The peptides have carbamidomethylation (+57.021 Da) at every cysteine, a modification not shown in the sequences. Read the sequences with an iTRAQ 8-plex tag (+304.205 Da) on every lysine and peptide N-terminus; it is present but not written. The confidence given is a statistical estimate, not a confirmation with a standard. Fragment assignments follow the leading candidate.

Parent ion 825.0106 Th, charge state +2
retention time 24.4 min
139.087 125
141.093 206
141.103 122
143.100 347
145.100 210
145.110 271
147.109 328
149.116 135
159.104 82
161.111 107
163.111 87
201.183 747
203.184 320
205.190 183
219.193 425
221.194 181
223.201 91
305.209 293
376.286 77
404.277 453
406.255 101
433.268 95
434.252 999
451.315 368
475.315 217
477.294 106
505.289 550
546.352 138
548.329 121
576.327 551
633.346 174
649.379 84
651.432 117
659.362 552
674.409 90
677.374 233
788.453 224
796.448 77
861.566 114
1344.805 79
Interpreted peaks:
  451.315 y1
  651.432 y3
  861.566 y5
  404.277 b1
  475.315 b2
  546.352 b3
  674.409 b5
  788.453 b6
  376.286 a1
  305.209 whole tag
Match: VAAGANPISLK, secure, 99%
Modified residues: only the fixed ones | Calculated mass: 1648.0133 Da | Share of listed intensity explained: 21% | Bonds covered: 7 of 10 | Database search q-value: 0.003 | Protein match: Chaperonin GroEL (groEL1, B0JUI2) | Residues whose order the peaks leave open: G4-A5, P7-I8, S9-L10

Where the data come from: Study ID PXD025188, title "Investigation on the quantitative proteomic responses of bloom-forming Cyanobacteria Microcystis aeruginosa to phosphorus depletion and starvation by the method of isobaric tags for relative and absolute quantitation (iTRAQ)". The sample originates from Microcystis aeruginosa. Conditions of this sample: strain: FACHB-905; material: cells; medium: BG-11 with varied phosphorus; time: 7 days; mixed conditions: phosphorus 5.4 mg/L (2 replicates), 0.054 mg/L (3 replicates), 0 mg/L (3 replicates); fraction: SCX fraction 6. The proteins had been digested by trypsin. MS2 spectra: HCD, acquired on Q Exactive HF.